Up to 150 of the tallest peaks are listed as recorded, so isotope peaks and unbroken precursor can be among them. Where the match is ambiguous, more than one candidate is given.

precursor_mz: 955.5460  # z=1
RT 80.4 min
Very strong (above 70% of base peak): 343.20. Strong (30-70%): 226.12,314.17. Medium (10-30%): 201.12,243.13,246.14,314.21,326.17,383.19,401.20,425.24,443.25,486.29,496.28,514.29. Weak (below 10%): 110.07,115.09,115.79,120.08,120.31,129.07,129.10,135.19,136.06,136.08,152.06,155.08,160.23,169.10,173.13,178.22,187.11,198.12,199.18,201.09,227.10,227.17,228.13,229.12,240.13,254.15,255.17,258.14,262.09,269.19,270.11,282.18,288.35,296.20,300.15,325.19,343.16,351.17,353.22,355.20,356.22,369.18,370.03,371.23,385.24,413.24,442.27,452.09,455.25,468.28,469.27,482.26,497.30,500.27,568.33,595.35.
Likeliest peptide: SILEAVPQV
How sure: very high, 99%
Modified residues: none
Molecular formula: C43H74N10O14
Theoretical neutral mass: 954.5386 Da
Share of listed intensity explained: 67%
From protein: GMP reductase 1 (GMPR, P36959)
Residues: 115-123
Protein's organism: Homo sapiens
Neutral mass: 954.539 Da
Assigned peaks: y3 = 343.20, PQ internal = 226.12, LEA internal = 314.17, b5-H2O = 496.28, b4-H2O = 425.24, b5 = 514.29, b4 = 443.25, LE internal = 243.13, y2 = 246.14, b3 = 314.21, a5 = 486.29, b2 = 201.12, y2-H2O = 228.13, PQ-CO internal = 198.12, b6-H2O = 595.35, EA internal = 201.09, a2 = 173.13, y4 = 442.27, y3-H2O = 325.19, LEAV internal = 413.24, EAV internal = 300.15, ILE internal = 356.22, IL internal = 227.17, IL-CO internal = 199.18

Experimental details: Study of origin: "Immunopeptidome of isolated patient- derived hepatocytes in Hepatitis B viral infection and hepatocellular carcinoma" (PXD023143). Derived from Homo sapiens. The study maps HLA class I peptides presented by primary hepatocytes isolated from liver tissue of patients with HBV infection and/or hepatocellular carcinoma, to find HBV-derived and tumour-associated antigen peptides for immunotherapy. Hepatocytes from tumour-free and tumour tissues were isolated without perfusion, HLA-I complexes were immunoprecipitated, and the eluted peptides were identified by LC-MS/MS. Experimental condition: extract: HLA-I bound peptides (immunoprecipitation). The analysis was done without digesting the sample with a protease. The instrument in this experiment was Orbitrap Fusion Lumos; ions were fragmented by HCD.